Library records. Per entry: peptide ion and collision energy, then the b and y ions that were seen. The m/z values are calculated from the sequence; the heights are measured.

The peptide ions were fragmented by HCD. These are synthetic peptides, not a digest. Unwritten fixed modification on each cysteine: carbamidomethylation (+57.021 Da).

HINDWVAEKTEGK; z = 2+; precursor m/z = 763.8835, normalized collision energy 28
204.13 18 y2
251.15 91 b2
434.22 18 y4
480.22 36 b4
562.32 18 y5
662.32 18 b11^2
666.30 18 b5
695.35 18 y12^2
762.40 27 y7
765.37 27 b6
836.40 9 b7
861.47 18 y8
965.45 18 b8
1047.55 27 y9
1093.54 9 b9
1162.57 9 y10
1276.62 100 y11
1389.70 18 y12

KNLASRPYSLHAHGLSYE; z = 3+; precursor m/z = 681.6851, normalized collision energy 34
148.06 100 y1
243.15 18 b2
311.12 85 y2
335.70 9 b6^2
356.23 12 b3
398.16 12 y3
509.28 6 b9^2
565.82 6 b10^2
634.35 52 b11^2
669.87 42 b12^2
687.33 9 y12^2
705.32 39 y6
738.40 27 b13^2
765.38 6 y13^2
766.91 48 b14^2
776.36 15 y7
808.89 12 y14^2
823.45 24 b15^2
844.41 27 y15^2
866.97 18 b16^2
900.96 30 y16^2
913.42 12 y8
948.50 6 b17^2
957.98 48 y17^2
1130.63 6 b10
1267.69 6 b11
1338.73 12 b12
1373.65 3 y12

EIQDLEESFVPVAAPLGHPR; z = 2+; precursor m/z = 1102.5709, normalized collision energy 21
175.12 3 y1
272.17 18 y2
371.19 3 b3
409.23 3 y3
466.25 3 y4
486.22 7 b4
599.30 6 b5
676.39 26 y6
728.35 6 b6
747.43 13 y7
818.46 8 y8
857.39 12 b7
859.96 7 y16^2
944.42 10 b8
981.51 3 y18^2
1014.58 100 y10
1091.49 14 b9
1113.65 17 y11
1190.56 39 b10
1260.72 12 y12
1347.75 14 y13
1476.80 7 y14
1528.75 4 b14
1605.84 7 y15
1932.97 5 b18

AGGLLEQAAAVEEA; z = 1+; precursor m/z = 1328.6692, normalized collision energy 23
412.26 2 b5
541.30 4 b6
660.32 2 y7
669.36 14 b7
740.39 28 b8
788.38 8 y8
811.43 42 b9
882.47 69 b10
917.42 5 y9
981.54 100 b11
1030.51 1 y10
1110.58 39 b12
1239.62 33 b13

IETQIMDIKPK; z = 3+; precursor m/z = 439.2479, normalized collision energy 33
147.11 14 y1
243.13 56 b2
243.18 9 y4^2
244.17 100 y2
344.18 7 b3
366.21 5 y6^2
372.26 34 y3
422.75 1 y7^2
472.24 20 b4
485.34 44 y4
537.30 3 y9^2
585.32 9 b5
600.37 55 y5
601.83 2 y10^2
731.41 57 y6
844.50 36 y7
972.55 4 y8

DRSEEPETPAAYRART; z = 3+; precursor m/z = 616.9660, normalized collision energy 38
120.07 6 y1
252.16 2 y4^2
272.14 18 b2
276.17 2 y2
309.13 5 b5^2
333.69 4 y5^2
347.20 9 y3
357.66 10 b6^2
359.17 4 b3
369.21 2 y6^2
422.18 5 b7^2
453.25 71 y8^2
472.70 8 b8^2
488.21 27 b4
503.78 61 y9^2
568.30 8 y10^2
616.82 100 y11^2
666.37 2 y5
681.34 18 y12^2
714.31 4 b6
745.87 8 y13^2
751.85 4 b13^2
789.38 27 y14^2
808.44 2 y7
843.35 57 b7
905.50 8 y8
944.40 16 b8

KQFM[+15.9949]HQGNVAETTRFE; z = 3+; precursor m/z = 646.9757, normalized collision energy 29
148.06 18 y1
226.12 2 y3^2
257.16 6 b2
295.13 5 y2
327.17 2 y5^2
344.67 6 b5^2
404.23 3 b3
408.69 22 b6^2
437.21 13 b7^2
451.23 7 y3
494.23 67 b8^2
543.76 43 b9^2
551.26 2 b4
552.28 16 y4
579.28 19 b10^2
626.30 21 y11^2
643.80 6 b11^2
653.33 53 y5
688.32 19 b5
694.83 12 y12^2
768.35 4 y13^2
782.37 72 y6
816.38 2 b6
841.88 6 y14^2
853.41 100 y7
873.40 3 b7
905.91 8 y15^2
952.47 16 y8
987.45 4 b8
1066.52 7 y9
1123.54 16 y10
1251.60 3 y11

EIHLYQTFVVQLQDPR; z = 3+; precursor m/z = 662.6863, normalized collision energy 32
175.12 8 y1
247.14 1 b4^2
272.17 100 y2
380.19 7 b3
387.20 3 y3
443.23 4 b7^2
493.28 9 b4
515.26 10 y4
516.76 4 b8^2
566.30 2 b9^2
628.34 20 y5
656.34 6 b5
756.40 23 y6
784.40 7 b6
855.47 21 y7
885.45 12 b7
954.54 7 y8
1032.51 11 b8
1131.58 12 b9
1230.65 2 b10

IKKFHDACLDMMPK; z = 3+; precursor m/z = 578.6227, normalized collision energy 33
147.11 23 y1
242.19 7 b2
244.17 100 y2
327.71 3 b5^2
375.21 10 y3
385.22 7 b6^2
420.74 6 b7^2
447.70 1 y7^2
500.76 7 b8^2
506.25 16 y4
517.35 1 b4
557.30 4 b9^2
609.26 15 y10^2
614.81 20 b10^2
621.27 11 y5
654.41 2 b5
680.33 12 b11^2
682.79 10 y11^2
734.36 8 y6
745.85 4 b12^2
746.84 33 y12^2
810.89 21 y13^2
894.39 8 y7
965.43 8 y8
1000.50 2 b8
1080.45 7 y9
1217.51 4 y10
1228.61 2 b10
1364.58 2 y11

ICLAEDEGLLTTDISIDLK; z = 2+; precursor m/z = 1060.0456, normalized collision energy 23
147.11 10 y1
260.20 24 y2
274.12 38 b2
375.22 70 y3
387.21 29 b3
458.24 26 b4
488.31 10 y4
575.34 63 y5
587.29 20 b5
688.42 7 y6
702.31 21 b6
803.45 11 y7
831.36 26 b7
888.38 12 b8
904.50 38 y8
923.49 25 y17^2
1001.46 62 b9
1003.50 13 y18^2
1005.55 100 y9
1114.54 40 b10
1118.63 89 y10
1231.71 10 y11
1288.74 53 y12
1532.81 10 y14
1661.85 10 y15

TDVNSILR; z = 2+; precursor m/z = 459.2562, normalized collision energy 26
175.12 23 y1
217.08 56 b2
288.20 12 y2
316.15 13 b3
351.22 7 y6^2
401.29 10 y3
430.19 4 b4
488.32 31 y4
602.36 100 y5
701.43 87 y6
816.46 21 y7

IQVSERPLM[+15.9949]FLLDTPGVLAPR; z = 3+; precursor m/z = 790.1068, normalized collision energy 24
242.15 63 b2
272.17 7 y2
341.22 13 b3
343.21 8 y3
355.22 30 y7^2
405.75 6 y8^2
428.25 2 b4
456.29 10 y4
535.79 18 b9^2
555.36 2 y5
557.29 1 b5
609.32 54 b10^2
612.38 10 y6
665.86 38 b11^2
709.44 100 y7
713.39 8 b6
722.41 14 b12^2
723.39 5 y13^2
779.92 16 b13^2
810.48 27 y8
828.46 2 y15^2
830.44 32 b14^2
878.97 1 b15^2
906.51 2 y16^2
923.53 3 b8
925.51 51 y9
957.01 2 b17^2
971.03 4 y17^2
1013.56 1 b18^2
1014.55 31 y18^2
1038.59 39 y10
1049.07 1 b19^2
1064.09 65 y19^2
1070.57 6 b9
1128.11 2 y20^2
1151.68 3 y11
1217.63 6 b10
1298.75 2 y12
1330.72 8 b11
1443.80 3 b12
1558.83 2 b13
1659.88 5 b14

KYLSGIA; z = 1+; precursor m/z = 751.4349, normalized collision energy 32
203.14 6 y2
260.16 5 y3
292.17 20 b2
347.19 10 y4
405.25 68 b3
460.28 14 y5
492.28 29 b4
549.30 45 b5
623.34 5 y6
662.39 100 b6

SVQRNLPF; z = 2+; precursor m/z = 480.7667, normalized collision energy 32
187.11 10 b2
263.14 100 y2
349.70 3 b6^2
471.27 10 b4
585.31 50 b5
646.37 8 y5
698.39 67 b6
774.43 48 y6